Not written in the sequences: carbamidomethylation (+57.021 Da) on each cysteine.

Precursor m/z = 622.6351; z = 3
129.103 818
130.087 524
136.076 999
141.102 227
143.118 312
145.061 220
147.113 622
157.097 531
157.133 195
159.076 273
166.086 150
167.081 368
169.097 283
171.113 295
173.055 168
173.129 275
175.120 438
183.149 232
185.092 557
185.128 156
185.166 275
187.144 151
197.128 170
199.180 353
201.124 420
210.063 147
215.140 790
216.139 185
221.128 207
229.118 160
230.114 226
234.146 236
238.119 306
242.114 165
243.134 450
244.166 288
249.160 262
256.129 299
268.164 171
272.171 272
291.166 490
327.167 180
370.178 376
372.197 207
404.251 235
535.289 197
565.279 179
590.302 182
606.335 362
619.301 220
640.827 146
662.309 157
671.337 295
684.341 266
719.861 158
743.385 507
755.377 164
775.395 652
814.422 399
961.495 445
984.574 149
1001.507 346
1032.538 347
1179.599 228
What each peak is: 129.103: y1-H2O+, 130.087: y1-NH3+, 145.061: a2+, 147.113: y1+, 173.055: b2+, 230.114: internal-SAA, 234.146: y2+, 238.119: internal-PSA-H2O, 242.114: a3+, 256.129: internal-PSA, 291.166: y3+, 327.167: internal-PSAA, 372.197: y7++, 404.251: y4+, 535.289: y5+, 565.279: y17+++, 590.302: y11++, 606.335: y6+, 640.827: y12++, 684.341: y13++, 719.861: y14++, 743.385: y7+, 755.377: y15++, 814.422: y8+, 961.495: y9+, 1032.538: y10+, 1179.599: y11+
Peptide: GDPSAASTFAFAHAMIGSK
Reliability: confident
Close rivals: none
Modifications: none; Theoretical neutral mass: 1864.8778 Da; Mass error: +3.0 ppm; Bonds covered: 16 of 18; Protein match: FIS1-related protein fis-2 (fis-2, Q6AHP8); Taxon: Caenorhabditis elegans; Measured neutral mass: 1864.883 Da

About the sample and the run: The study's record names Caenorhabditis elegans and Homo sapiens. Proteins were proteolysed with trypsin. Setup: Q Exactive HF, HCD.